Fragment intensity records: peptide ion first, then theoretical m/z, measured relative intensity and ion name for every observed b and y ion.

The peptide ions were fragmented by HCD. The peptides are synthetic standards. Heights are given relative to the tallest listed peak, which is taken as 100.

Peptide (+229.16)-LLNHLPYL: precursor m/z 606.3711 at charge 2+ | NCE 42
820.524 | 3 [b5+]
707.440 | 37 [b4+]
570.381 | 100 [b3+]
456.338 | 23 [b2+]
392.218 | 11 [y3+]
354.224 | 15 [b4++]
343.254 | 18 [b1+]
295.165 | 23 [y2+]

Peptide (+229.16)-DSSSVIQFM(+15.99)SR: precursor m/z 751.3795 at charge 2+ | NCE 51
1093.573 | 2 [b8+]
946.504 | 2 [b7+]
818.446 | 10 [b6+]
705.362 | 50 [b5+]
606.293 | 100 [b4+]
519.261 | 35 [b3+]
492.253 | 6 [y8++]
432.229 | 22 [b2+]
345.197 | 38 [b1+]
262.151 | 20 [y2+]
175.119 | 61 [y1+]

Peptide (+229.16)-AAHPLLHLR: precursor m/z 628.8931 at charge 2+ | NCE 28
1082.667 | 24 [b8+]
956.579 | 29 [y8+]
885.542 | 41 [y7+]
832.524 | 26 [b6+]
748.483 | 100 [y6+]
719.440 | 13 [b5+]
541.837 | 21 [b8++]
509.303 | 70 [b3+]
485.295 | 22 [b7++]
425.262 | 12 [y3+]
372.244 | 40 [b2+]
301.207 | 44 [b1+]
175.119 | 42 [y1+]

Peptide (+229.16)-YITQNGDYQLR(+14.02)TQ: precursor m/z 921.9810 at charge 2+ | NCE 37
1450.729 | 17 [y12+]
1425.721 | 4 [b10+]
1337.644 | 25 [y11+]
1312.637 | 10 [b9+]
1236.597 | 9 [y10+]
1184.578 | 10 [b8+]
1108.538 | 14 [y9+]
1021.515 | 38 [b7+]
994.495 | 10 [y8+]
937.474 | 3 [y7+]
906.488 | 4 [b6+]
849.467 | 12 [b5+]
848.946 | 4 [b12++]
822.447 | 56 [y6+]
798.423 | 4 [b11++]
735.424 | 16 [b4+]
659.383 | 4 [y5+]
607.365 | 23 [b3+]
531.325 | 5 [y4+]
506.318 | 49 [b2+]
418.241 | 5 [y3+]
393.234 | 100 [b1+]
248.124 | 13 [y2+]
147.076 | 5 [y1+]

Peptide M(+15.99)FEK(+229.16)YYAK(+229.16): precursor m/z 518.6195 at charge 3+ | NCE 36
781.412 | 3 [b4+]
773.440 | 29 [y4+]
703.908 | 14 [y7++]
630.374 | 39 [y6++]
610.376 | 59 [y3+]
565.852 | 47 [y5++]
472.741 | 2 [b5++]
447.313 | 100 [y2+]
424.154 | 11 [b3+]
391.209 | 18 [b4++]
376.276 | 65 [y1+]
305.692 | 1 [y3++]
295.111 | 16 [b2+]

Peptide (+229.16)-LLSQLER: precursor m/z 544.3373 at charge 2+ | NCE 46
784.513 | 6 [b5+]
745.420 | 18 [y6+]
671.429 | 41 [b4+]
632.336 | 11 [y5+]
545.304 | 4 [y4+]
543.370 | 44 [b3+]
456.338 | 43 [b2+]
417.246 | 6 [y3+]
343.254 | 49 [b1+]
304.162 | 8 [y2+]
175.119 | 100 [y1+]

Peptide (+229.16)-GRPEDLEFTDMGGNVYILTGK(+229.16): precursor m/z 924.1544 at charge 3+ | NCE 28
1381.771 | 7 [y11+]
1250.731 | 7 [y10+]
1169.583 | 7 [b19++]
1119.059 | 20 [b18++]
1062.517 | 53 [b17++]
1022.645 | 7 [y7+]
1005.975 | 80 [b16++]
923.576 | 80 [y6+]
874.909 | 100 [b14++]
817.888 | 20 [b13++]
789.377 | 13 [b12++]
760.866 | 13 [b11++]
760.513 | 60 [y5+]
695.346 | 67 [b10++]
647.429 | 93 [y4+]
534.345 | 80 [y3+]
513.775 | 7 [b7++]
433.297 | 47 [y2+]
392.711 | 27 [b5++]
376.276 | 7 [y1+]

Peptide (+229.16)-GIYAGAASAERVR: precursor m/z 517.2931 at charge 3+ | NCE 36
987.533 | 2 [y10+]
920.504 | 2 [b8+]
916.496 | 4 [y9+]
859.474 | 1 [y8+]
833.472 | 6 [b7+]
788.437 | 6 [y7+]
762.435 | 29 [b6+]
717.400 | 10 [y6+]
691.398 | 57 [b5+]
688.380 | 14 [b12++]
638.846 | 30 [b11++]
634.376 | 13 [b4+]
632.344 | 6 [y12++]
630.368 | 6 [y5+]
575.802 | 17 [y11++]
563.339 | 42 [b3+]
559.331 | 5 [y4+]
494.270 | 13 [y10++]
458.752 | 16 [y9++]
430.288 | 7 [y3+]
430.241 | 11 [y8++]
400.276 | 45 [b2+]
394.722 | 24 [y7++]
359.204 | 23 [y6++]
315.688 | 12 [y5++]
287.192 | 17 [b1+]
280.169 | 5 [y4++]
274.187 | 19 [y2+]
215.648 | 92 [y3++]
175.119 | 100 [y1+]

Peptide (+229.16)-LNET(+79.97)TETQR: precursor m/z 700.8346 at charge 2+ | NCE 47
634.315 | 16 [y5+]
586.340 | 28 [b3+]
533.268 | 10 [y4+]
457.297 | 45 [b2+]
404.225 | 43 [y3+]
343.254 | 44 [b1+]
303.178 | 22 [y2+]
175.119 | 100 [y1+]

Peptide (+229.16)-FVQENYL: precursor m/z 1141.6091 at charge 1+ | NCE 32
1010.514 | 41 [b6+]
847.451 | 94 [b5+]
733.408 | 75 [b4+]
666.309 | 1 [y5+]
604.366 | 82 [b3+]
476.307 | 89 [b2+]
377.239 | 100 [b1+]
295.165 | 2 [y2+]

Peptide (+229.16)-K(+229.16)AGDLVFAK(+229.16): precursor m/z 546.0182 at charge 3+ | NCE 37
1189.734 | 1 [b7+]
1049.619 | 2 [y8+]
1042.666 | 3 [b6+]
978.582 | 1 [y7+]
943.598 | 3 [b5+]
921.561 | 1 [y6+]
830.514 | 7 [b4+]
806.534 | 11 [y5+]
693.450 | 9 [y4+]
630.889 | 4 [b8++]
595.371 | 18 [b7++]
594.381 | 31 [y3+]
587.428 | 1 [b1+]
521.837 | 27 [b6++]
472.302 | 30 [b5++]
447.313 | 20 [y2+]
415.760 | 100 [b4++]
376.276 | 17 [y1+]
358.247 | 2 [b3++]
329.736 | 2 [b2++]
294.218 | 3 [b1++]

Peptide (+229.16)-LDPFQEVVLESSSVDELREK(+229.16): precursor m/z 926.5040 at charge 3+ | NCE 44
1819.001 | 3 [y14+]
1719.933 | 5 [y13+]
1620.864 | 5 [y12+]
1507.780 | 6 [y11+]
1378.738 | 7 [y10+]
1291.706 | 6 [y9+]
1204.673 | 4 [y8+]
1157.640 | 3 [b8+]
1058.572 | 10 [b7+]
1018.573 | 3 [y6+]
959.504 | 35 [b6+]
903.546 | 15 [y5+]
830.461 | 18 [b5+]
774.503 | 12 [y4+]
702.402 | 31 [b4+]
689.872 | 2 [y10++]
661.419 | 2 [y3+]
555.334 | 26 [b3+]
505.318 | 16 [y2+]
458.281 | 100 [b2+]
452.277 | 6 [y5++]
387.755 | 7 [y4++]
376.276 | 38 [y1+]
343.254 | 35 [b1+]
253.163 | 3 [y2++]

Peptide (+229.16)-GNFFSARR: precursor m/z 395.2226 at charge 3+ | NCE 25
853.441 | 4 [b6+]
782.403 | 3 [b5+]
695.371 | 10 [b4+]
636.358 | 5 [y5+]
548.303 | 100 [b3+]
505.274 | 39 [b7++]
489.289 | 28 [y4+]
449.238 | 3 [y7++]
401.235 | 59 [b2+]
392.217 | 7 [y6++]
331.220 | 2 [y2+]
318.682 | 7 [y5++]
287.192 | 3 [b1+]
245.148 | 10 [y4++]
201.632 | 6 [y3++]
175.119 | 46 [y1+]
166.114 | 1 [y2++]

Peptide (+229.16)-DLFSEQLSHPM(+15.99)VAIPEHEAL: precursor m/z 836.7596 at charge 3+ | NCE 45
1286.658 | 4 [b9+]
1149.599 | 30 [b8+]
1062.567 | 29 [b7+]
949.483 | 70 [b6+]
850.929 | 9 [b13++]
821.424 | 59 [b5+]
815.411 | 7 [b12++]
765.877 | 16 [b11++]
695.336 | 5 [y6+]
692.382 | 49 [b4+]
643.833 | 21 [b9++]
605.350 | 73 [b3+]
469.241 | 9 [y4+]
458.281 | 70 [b2+]
345.197 | 100 [b1+]
235.124 | 16 [y4++]
203.139 | 3 [y2+]
132.102 | 13 [y1+]